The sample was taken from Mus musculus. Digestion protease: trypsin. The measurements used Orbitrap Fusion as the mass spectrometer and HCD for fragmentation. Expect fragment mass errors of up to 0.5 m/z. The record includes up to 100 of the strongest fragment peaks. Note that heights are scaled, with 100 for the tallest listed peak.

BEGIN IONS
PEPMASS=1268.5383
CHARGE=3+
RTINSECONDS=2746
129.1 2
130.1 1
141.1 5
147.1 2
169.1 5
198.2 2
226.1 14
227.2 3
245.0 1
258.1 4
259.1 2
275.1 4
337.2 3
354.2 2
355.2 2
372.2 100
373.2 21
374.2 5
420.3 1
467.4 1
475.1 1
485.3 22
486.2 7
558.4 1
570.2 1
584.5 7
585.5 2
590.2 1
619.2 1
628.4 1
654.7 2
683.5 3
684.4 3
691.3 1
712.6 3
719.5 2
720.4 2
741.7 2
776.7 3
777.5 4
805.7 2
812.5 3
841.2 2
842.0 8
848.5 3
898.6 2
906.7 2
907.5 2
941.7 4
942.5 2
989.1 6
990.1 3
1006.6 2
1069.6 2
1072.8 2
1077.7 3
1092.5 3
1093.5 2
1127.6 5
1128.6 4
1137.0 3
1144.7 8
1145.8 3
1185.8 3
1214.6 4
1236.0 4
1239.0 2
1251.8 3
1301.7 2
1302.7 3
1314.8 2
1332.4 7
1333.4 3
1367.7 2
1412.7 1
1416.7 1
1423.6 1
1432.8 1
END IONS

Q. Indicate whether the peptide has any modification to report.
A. No.

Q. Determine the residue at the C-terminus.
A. That is lysine (K).

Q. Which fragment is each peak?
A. 141.1 is a2, 169.1 is b2, 275.1 is y2, 354.2 is y3-H2O, 372.2 is y3, 373.2 is y3 M+1, 485.3 is y4, 486.2 is y4 M+1, 584.5 is y5, 585.5 is y5 M+1, 683.5 is y6, 812.5 is y7, 848.5 is b8, 1092.5 is b10, 1093.5 is b10 M+1, 1127.6 is y10, 1128.6 is y10 M+1, 1137.0 is b20++, 1214.6 is y11, 1301.7 is y12, 1423.6 is b13

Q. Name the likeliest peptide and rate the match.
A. APPPKEVEEDSEDEEMSEDEDDSSGEEEVVIPQK - 99%

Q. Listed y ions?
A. y2, y3, y4, y5, y6, y7, y10, y11 and y12.

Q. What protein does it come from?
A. Nucleolin (Ncl, P09405), residues 18 to 51.